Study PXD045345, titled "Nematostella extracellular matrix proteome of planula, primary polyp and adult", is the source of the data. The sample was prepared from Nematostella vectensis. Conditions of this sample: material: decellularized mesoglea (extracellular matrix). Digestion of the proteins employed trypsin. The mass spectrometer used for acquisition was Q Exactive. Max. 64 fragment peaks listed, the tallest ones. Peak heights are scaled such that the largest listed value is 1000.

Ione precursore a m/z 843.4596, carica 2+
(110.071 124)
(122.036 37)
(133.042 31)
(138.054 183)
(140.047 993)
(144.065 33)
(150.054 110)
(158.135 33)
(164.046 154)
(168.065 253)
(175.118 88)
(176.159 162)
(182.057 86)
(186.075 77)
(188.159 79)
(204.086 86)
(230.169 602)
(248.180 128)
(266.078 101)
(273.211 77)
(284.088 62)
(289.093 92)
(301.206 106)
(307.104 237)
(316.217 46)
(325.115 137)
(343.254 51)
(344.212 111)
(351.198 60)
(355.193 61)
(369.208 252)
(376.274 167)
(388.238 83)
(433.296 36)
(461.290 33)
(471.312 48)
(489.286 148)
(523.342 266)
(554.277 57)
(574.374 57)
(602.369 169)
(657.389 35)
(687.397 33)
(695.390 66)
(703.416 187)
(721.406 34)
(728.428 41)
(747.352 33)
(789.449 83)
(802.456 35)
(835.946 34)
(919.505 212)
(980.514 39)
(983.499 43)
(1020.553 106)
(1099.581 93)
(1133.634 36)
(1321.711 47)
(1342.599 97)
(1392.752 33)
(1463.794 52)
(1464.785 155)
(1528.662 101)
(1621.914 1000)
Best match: [TMT6plex]-ASTITPTM[Oxidation]DFK[TMT6plex] - 0.99
PTMs: a TMT 6/10/11-plex tag on the N-terminus, oxidation on M8 and a TMT 6/10/11-plex tag on K11
Calculated mass: 1684.9112 Da
Error: -3.9 ppm
Intensity explained: 30%
Cleavages seen: 7 of 10
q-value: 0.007
Taxon: Nematostella vectensis
Neutral mass: 1684.905 Da
Order not fixed by the main ion series: P6-D9
What each peak is:
ion	m/z
whole tag	230.169
y2	523.342
y6-CH4SO	919.505
b5	703.416
b4	602.369
y1	376.274
b3	489.286
b1	301.206
y7-CH4SO	1020.553
b9-CH4SO	1099.581
b2	388.238
a1	273.211
a4	574.374
y10-CH4SO	1321.711
y6	983.499
y8-CH4SO	1133.634
y4-CH4SO	721.406
a3	461.290